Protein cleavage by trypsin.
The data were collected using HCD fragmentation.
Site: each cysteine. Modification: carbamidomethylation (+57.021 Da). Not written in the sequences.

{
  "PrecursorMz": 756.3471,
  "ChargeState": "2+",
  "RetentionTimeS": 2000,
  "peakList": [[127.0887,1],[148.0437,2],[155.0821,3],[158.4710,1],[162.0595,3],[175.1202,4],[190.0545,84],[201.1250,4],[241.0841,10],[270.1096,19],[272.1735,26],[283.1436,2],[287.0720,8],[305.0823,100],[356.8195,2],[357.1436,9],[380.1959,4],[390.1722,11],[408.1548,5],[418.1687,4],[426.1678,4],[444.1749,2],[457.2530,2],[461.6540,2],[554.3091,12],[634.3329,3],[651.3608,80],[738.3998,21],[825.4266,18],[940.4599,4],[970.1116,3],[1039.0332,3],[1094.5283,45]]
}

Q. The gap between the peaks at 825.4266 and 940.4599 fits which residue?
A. A gap of 115.0333 fits aspartate (D), residue mass 115.0269.

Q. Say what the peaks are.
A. 175.1202 y1; 272.1735 y2; 457.2530 y4; 554.3091 y5; 651.3608 y6; 738.3998 y7; 825.4266 y8; 940.4599 y9; 1094.5283 y11; 190.0545 b1; 305.0823 b2; 418.1687 b3; 634.3329 y6-NH3; 241.0841 b2-CH4SO; 287.0720 b2-H2O; 162.0595 a1; 390.1722 a3; 127.0887 int. PG-CO; 155.0821 int. PG; 270.1096 int. PGD; 283.1436 int. PGQ; 357.1436 int. PGDS; 380.1959 int. PPGQ; 444.1749 int. PGDSS

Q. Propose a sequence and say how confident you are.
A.
  [+42.0106]-M[+15.9949]DLPGDSSPPGQPR (confidence 99%)

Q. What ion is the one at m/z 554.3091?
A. m/z 554.3091 is identified as y5, representing the last 5 residues (PGQPR), charge 1+.

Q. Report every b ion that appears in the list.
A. b1, b2 and b3.